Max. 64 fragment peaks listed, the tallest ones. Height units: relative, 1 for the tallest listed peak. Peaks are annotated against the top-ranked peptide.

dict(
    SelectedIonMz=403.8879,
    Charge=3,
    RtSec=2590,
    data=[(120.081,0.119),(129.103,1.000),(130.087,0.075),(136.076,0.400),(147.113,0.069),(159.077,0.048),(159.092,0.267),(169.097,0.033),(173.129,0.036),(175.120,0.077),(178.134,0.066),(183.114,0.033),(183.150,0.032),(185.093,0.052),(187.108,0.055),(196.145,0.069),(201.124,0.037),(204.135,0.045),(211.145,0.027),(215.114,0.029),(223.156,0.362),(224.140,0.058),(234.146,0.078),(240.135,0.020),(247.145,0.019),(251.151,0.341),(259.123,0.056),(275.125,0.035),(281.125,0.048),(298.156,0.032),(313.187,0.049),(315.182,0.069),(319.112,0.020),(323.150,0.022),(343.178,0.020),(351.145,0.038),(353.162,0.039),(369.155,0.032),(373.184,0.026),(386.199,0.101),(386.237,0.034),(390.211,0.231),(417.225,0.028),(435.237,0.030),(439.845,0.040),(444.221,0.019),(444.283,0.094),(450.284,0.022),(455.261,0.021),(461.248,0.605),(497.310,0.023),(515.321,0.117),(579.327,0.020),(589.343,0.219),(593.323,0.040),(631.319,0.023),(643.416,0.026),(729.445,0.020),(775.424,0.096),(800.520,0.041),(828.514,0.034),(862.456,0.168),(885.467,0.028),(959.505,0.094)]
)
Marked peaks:
m/z 175.120: y1
m/z 390.211: y4
m/z 461.248: y5
m/z 589.343: y6
m/z 775.424: y7
m/z 862.456: y8
m/z 959.505: y9
m/z 251.151: b2
m/z 435.237: b4
m/z 215.114: y2-NH3
m/z 315.182: y3-H2O
m/z 373.184: y4-NH3
m/z 444.221: y5-NH3
m/z 417.225: b4-H2O
m/z 223.156: a2
m/z 159.077: GT internal
m/z 183.150: LP-CO internal
m/z 185.093: PS internal
m/z 211.145: LP internal
m/z 159.092: immonium W
First choice: HLPSWKAGTGR - confident, 99%
PTMs: none
Monoisotopic mass: 1208.6414 Da
Bond coverage: 7 of 10
Protein match: Zinc finger protein 22 (ZNF22, P17026)
Protein positions: 207-217
Precursor neutral mass: 1208.642 Da

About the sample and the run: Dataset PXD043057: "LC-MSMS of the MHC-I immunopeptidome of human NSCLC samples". Species sampled: Homo sapiens. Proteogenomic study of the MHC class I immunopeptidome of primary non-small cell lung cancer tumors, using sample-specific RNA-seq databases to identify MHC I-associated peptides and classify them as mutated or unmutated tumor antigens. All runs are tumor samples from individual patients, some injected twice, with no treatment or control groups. Recorded for this sample: material: lung tumor tissue; clinical group: non-small cell lung carcinoma; extract: MHC class I immunoprecipitation (W6/32), eluted peptides. The peptides went into the measurement without being digested by a protease. MS/MS acquired on orbitrap.